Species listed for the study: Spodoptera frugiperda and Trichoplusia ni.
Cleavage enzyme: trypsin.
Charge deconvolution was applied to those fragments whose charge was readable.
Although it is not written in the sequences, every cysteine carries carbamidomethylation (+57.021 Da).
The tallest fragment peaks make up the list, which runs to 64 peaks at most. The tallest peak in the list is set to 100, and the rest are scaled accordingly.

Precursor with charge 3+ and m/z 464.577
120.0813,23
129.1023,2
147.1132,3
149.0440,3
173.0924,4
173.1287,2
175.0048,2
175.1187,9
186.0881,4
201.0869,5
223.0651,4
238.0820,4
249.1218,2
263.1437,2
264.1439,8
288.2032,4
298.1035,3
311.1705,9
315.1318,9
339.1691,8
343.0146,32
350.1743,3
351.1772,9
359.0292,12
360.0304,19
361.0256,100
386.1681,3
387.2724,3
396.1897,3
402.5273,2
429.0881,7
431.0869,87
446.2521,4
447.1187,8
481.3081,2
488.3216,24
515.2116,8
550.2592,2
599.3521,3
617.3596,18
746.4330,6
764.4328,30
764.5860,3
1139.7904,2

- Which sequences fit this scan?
  AEANEIFETVLR
Match confidence: 98%

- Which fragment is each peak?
  y6 764.4328 | y4 488.3216 | immonium F 120.0813 | y5 617.3596 | EAN internal 315.1318 | y1 175.1187 | b5 515.2116 | b2 201.0869 | a2 173.0924 | y2 288.2032 | y5-H2O 599.3521 | y3 387.2724 | b4 386.1681